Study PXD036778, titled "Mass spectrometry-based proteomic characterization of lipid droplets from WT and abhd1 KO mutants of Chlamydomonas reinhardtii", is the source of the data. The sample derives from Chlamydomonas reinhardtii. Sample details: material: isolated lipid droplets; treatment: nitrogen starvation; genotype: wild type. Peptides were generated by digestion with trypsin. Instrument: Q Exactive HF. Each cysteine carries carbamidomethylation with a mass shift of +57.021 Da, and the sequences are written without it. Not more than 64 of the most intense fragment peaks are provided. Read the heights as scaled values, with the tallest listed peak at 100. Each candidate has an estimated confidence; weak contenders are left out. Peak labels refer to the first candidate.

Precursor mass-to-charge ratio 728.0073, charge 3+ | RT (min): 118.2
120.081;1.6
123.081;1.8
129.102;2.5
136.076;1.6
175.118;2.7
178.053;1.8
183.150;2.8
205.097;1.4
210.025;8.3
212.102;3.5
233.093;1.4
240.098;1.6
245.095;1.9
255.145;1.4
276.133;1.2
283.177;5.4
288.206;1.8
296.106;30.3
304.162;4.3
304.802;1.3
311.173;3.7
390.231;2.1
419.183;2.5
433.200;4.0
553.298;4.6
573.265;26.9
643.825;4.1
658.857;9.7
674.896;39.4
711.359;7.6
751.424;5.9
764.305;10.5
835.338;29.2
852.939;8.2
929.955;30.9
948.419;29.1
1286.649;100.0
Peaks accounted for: 175.118 (y1); 304.162 (y2); 433.200 (y3); 764.305 (y6); 835.338 (y7); 948.419 (y8); 1286.649 (y11); 643.825 (y11 2+); 929.955 (y17 2+); 296.106 (a2); 212.102 (internal PGG); 573.265 (internal PGGVFD); 120.081 (F immonium); 136.076 (Y immonium)
Top candidate: CYPGGVFDPLKLASEDEER - 0.99
Modifications: only the fixed ones
Calculated monoisotopic mass: 2181.0048 Da
Matched intensity: 70%
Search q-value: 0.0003
Protein match: Chlorophyll a-b binding protein CP29 (Lhcb4, Q93WD2)
Species: Chlamydomonas reinhardtii
Measured neutral mass: 2181.000 Da
Order not shown by the fragments: C1-Y2, P3-D8, P9-K11, S14-D16